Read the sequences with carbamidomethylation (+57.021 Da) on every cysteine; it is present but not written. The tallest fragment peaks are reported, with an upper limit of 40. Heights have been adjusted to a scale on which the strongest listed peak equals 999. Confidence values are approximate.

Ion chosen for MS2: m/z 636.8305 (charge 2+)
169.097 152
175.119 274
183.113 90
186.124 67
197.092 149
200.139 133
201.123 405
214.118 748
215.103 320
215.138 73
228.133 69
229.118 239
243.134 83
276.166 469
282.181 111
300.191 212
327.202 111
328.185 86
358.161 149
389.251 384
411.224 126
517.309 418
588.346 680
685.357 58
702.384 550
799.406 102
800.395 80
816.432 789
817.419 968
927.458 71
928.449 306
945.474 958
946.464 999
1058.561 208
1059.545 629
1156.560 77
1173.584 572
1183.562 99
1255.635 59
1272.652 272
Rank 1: VNLEN(+0.98)NAQITR
Conf.: possible
Alternatives: VN(+0.98)LENNAQITR - unlikely
Same sequence; the site is what is uncertain.
Precursor neutral mass: 1271.646 Da
Assignments (best match):
169.097 152 unassigned
175.119 274 y1
183.113 90 unassigned
186.124 67 a2
197.092 149 b2-NH3
200.139 133 int. NL-CO
201.123 405 unassigned
214.118 748 b2
215.103 320 unassigned
215.138 73 int. IT
228.133 69 int. NL
229.118 239 unassigned
243.134 83 int. LE
276.166 469 y2
282.181 111 unassigned
300.191 212 unassigned
327.202 111 b3
328.185 86 unassigned
358.161 149 int. LEN(+0.98)
389.251 384 y3
411.224 126 unassigned
517.309 418 y4
588.346 680 y5
685.357 58 y6-NH3
702.384 550 y6
799.406 102 y7-H2O
800.395 80 y7-NH3
816.432 789 unassigned
817.419 968 y7
927.458 71 unassigned
928.449 306 y8-H2O
945.474 958 unassigned
946.464 999 y8
1058.561 208 unassigned
1059.545 629 y9
1156.560 77 y10-NH3
1173.584 572 y10
1183.562 99 unassigned
1255.635 59 unassigned
1272.652 272 prec

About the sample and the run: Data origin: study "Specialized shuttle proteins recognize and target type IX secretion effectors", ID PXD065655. Sample organism: Flavobacterium johnsoniae. Conditions of this sample: strain: CJ1827 (streptomycin-resistant derivative of ATCC 17061); material: cell lysate; medium: Casitone Yeast Extract (CYE); extract: anti-GFP co-immunoprecipitation after DSSO cross-linking. Enzymatic digestion was performed using trypsin. The instrument was Q Exactive Plus. Peaks come from MaxQuant's processed lists, in which most multiply charged fragments are given as 1+.